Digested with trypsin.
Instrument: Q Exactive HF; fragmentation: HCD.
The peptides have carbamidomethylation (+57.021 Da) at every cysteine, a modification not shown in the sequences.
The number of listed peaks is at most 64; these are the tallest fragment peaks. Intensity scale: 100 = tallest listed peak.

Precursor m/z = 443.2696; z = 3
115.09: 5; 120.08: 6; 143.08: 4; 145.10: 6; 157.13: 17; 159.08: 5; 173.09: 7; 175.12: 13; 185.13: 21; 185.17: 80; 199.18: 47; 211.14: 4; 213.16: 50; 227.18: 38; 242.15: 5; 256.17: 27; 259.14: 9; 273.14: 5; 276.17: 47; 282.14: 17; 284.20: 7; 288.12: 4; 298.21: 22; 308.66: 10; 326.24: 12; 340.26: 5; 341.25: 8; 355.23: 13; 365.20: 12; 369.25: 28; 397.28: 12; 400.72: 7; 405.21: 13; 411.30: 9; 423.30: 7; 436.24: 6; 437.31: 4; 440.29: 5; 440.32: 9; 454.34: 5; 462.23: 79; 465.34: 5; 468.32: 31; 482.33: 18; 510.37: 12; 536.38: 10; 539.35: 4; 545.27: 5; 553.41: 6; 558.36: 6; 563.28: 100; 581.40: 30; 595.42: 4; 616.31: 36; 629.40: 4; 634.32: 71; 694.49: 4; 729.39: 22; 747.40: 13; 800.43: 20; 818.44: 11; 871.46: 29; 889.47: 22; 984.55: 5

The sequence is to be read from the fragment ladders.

At charge 3+, a precursor m/z of 443.2696 gives a neutral mass of 1326.787 Da.

y fragments, read from the C-terminus, starting with one water and one proton (19.018):
y1 175.12: +156.10 = R
y2 276.17: +101.05 = T
y3 405.21: +129.04 = E
y4 462.23: +57.02 = G
y5 563.28: +101.05 = T
y6 634.32: +71.04 = A
y7 747.40: +113.08 = L/I
y8 818.44: +71.04 = A
y9 889.47: +71.03 = A
Last y ion to MH+: 438.32 = a gap, left open

Here is the b series, read from the N-terminus and starting from a proton (1.007):
b2 213.16: +212.15 = possibly L/I + V
b3 326.24: +113.08 = L/I
b5 510.37: +184.13 = possibly A + L/I
b6 581.40: +71.03 = A
b7 694.49: +113.09 = L/I

Across the two ladders, b 326.24 to the complement of y 889.47: 113.09 = L/I

So far the sequence reads [212.15 Da]LLAALATGETR, with masses in place of the unread parts. Read L as L or I.

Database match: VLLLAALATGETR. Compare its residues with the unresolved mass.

212.15 Da is VL, whose residues add up to 212.152.
Its calculated mass is 1326.787 Da, and the precursor gives 1326.787.

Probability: 99%
Matched peaks: 115.09: int AA-CO, 143.08: int AA, 145.10: int AT-CO, 157.13: int LA-CO, 159.08: int TG, 173.09: int AT, 175.12: y1, 185.13: int LA, 185.17: a2, 199.18: int LL-CO, 213.16: b2, 227.18: int LL, 256.17: int LAA, 259.14: y2-NH3, 273.14: y5-H2O^2, 276.17: y2, 282.14: y5^2, 288.12: int TGE, 298.21: int LLA, 308.66: y6-H2O^2, 326.24: b3, 340.26: int LLL, 365.20: y7-H2O^2, 369.25: int LLAA, 400.72: y8-H2O^2, 405.21: y3, 411.30: int LLLA, 436.24: y9-H2O^2, 462.23: y4, 510.37: b5, 545.27: y5-H2O, 563.28: y5, 581.40: b6, 616.31: y6-H2O, 634.32: y6, 694.49: b7, 729.39: y7-H2O, 747.40: y7, 800.43: y8-H2O, 818.44: y8, 871.46: y9-H2O, 889.47: y9, 984.55: y10-H2O